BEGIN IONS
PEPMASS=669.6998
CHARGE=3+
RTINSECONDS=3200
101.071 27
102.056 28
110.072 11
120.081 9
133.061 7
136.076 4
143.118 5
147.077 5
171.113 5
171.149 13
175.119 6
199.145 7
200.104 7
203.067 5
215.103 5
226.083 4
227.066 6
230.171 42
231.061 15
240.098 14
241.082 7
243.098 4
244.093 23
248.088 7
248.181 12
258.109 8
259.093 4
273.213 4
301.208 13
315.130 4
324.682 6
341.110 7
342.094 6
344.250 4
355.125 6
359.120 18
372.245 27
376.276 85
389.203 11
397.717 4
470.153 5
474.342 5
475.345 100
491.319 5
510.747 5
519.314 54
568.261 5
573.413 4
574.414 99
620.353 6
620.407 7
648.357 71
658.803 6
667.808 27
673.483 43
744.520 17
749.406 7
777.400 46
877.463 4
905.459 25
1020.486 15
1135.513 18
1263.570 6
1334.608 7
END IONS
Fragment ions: 101.07 = immonium Q; 102.06 = immonium E; 120.08 = immonium F; 143.12 = internal-AV-28; 171.11 = internal-AV; 171.15 = internal-VV-28; 199.15 = internal-VV; 200.10 = internal-QA; 203.07 = internal-DD-28; 230.17 = intact tag; 231.06 = internal-DD; 240.10 = internal-EQ-18; 241.08 = internal-EE-18; 244.09 = internal-QD; 258.11 = internal-EQ; 259.09 = internal-EE; 273.21 = a1; 301.21 = b1; 315.13 = internal-DQA; 344.25 = a2; 359.12 = internal-QDD; 372.25 = b2; 376.28 = y1; 475.35 = y2; 491.32 = a3; 519.31 = b3; 574.41 = y3; 648.36 = b4; 673.48 = y4; 744.52 = y5; 749.41 = a5; 777.40 = b5; 877.46 = a6; 905.46 = b6; 1020.49 = b7; 1135.51 = b8; 1263.57 = b9; 1334.61 = b10
Peptide: [TMT6plex]-AAFEEQDDQAVVVK[TMT6plex] (confidence 0.99)
Modified residues: a TMT 6/10/11-plex tag on the N-terminus and a TMT 6/10/11-plex tag on K14; Chemical formula: C83[13C]8H145N19[15N]2O29; Backbone bonds with an ion: 13 of 13; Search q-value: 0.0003; Organism: Oreochromis niloticus; Precursor neutral mass: 2006.078 Da; Order not shown by the fragments: none

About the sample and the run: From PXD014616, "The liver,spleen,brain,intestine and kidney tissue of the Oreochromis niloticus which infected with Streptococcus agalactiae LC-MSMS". Sample origin: Oreochromis niloticus niloticus. Sample details: fraction: 5. enzyme=trypsin. Fragment spectra were generated by HCD and measured on Q Exactive.